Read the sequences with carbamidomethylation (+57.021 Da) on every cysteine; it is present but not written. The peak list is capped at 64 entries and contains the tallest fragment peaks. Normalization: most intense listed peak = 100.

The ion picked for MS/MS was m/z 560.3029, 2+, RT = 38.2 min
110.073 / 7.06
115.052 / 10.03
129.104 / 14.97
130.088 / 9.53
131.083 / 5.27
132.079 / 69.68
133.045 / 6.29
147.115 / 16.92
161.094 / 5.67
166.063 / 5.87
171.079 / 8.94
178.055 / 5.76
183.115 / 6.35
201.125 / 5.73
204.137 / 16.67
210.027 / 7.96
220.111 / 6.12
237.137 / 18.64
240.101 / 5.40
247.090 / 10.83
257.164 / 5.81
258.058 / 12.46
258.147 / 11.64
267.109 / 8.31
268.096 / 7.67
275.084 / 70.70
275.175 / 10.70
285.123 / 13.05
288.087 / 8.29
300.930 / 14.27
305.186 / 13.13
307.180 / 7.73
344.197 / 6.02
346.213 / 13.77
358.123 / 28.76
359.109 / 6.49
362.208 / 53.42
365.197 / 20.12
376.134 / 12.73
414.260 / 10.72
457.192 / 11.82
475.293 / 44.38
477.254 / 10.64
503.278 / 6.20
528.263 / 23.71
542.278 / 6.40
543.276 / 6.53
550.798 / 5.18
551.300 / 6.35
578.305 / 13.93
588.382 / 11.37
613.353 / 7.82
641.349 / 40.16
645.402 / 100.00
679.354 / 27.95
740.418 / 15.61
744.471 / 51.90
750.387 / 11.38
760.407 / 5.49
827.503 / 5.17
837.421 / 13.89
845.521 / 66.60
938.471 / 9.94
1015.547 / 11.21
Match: NCTVGIIGTGK
Certainty: 99%
Mods: only the fixed ones
Mass error: +14.1 ppm
Intensity explained: 56%
Bond coverage: 10 of 10
Neutral mass: 1118.591 Da
Stretches of unproven order: none
Identified fragments:
110.073 / 7.06 "?"
115.052 / 10.03 "?"
129.104 / 14.97 "y1-H2O"
130.088 / 9.53 "y1-NH3"
131.083 / 5.27 "?"
132.079 / 69.68 "?"
133.045 / 6.29 "immonium C(cam)"
147.115 / 16.92 "y1"
161.094 / 5.67 "?"
166.063 / 5.87 "?"
171.079 / 8.94 "?"
178.055 / 5.76 "?"
183.115 / 6.35 "TV-H2O internal"
201.125 / 5.73 "TV internal"
204.137 / 16.67 "y2"
210.027 / 7.96 "?"
220.111 / 6.12 "?"
237.137 / 18.64 "?"
240.101 / 5.40 "?"
247.090 / 10.83 "a2"
257.164 / 5.81 "?"
258.058 / 12.46 "b2-NH3"
258.147 / 11.64 "TVG internal"
267.109 / 8.31 "?"
268.096 / 7.67 "?"
275.084 / 70.70 "b2"
275.175 / 10.70 "?"
285.123 / 13.05 "?"
288.087 / 8.29 "?"
300.930 / 14.27 "?"
305.186 / 13.13 "y3"
307.180 / 7.73 "?"
344.197 / 6.02 "y4-H2O"
346.213 / 13.77 "?"
358.123 / 28.76 "b3-H2O"
359.109 / 6.49 "b3-NH3"
362.208 / 53.42 "y4"
365.197 / 20.12 "?"
376.134 / 12.73 "b3"
414.260 / 10.72 "y9-H2O++"
457.192 / 11.82 "b4-H2O"
475.293 / 44.38 "y5"
477.254 / 10.64 "?"
503.278 / 6.20 "y10++"
528.263 / 23.71 "?"
542.278 / 6.40 "?"
543.276 / 6.53 "?"
550.798 / 5.18 "?"
551.300 / 6.35 "parent-H2O++"
578.305 / 13.93 "?"
588.382 / 11.37 "y6"
613.353 / 7.82 "?"
641.349 / 40.16 "?"
645.402 / 100.00 "y7"
679.354 / 27.95 "?"
740.418 / 15.61 "?"
744.471 / 51.90 "y8"
750.387 / 11.38 "?"
760.407 / 5.49 "?"
827.503 / 5.17 "y9-H2O"
837.421 / 13.89 "?"
845.521 / 66.60 "y9"
938.471 / 9.94 "?"
1015.547 / 11.21 "?"

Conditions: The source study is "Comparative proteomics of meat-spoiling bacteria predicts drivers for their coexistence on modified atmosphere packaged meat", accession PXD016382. Sample conditions: material: bacterial cells; medium: meat simulation medium; time: exponential growth phase. Proteins were proteolysed with trypsin. The mass spectrometer used was Q Exactive HF-X, with HCD as the fragmentation method.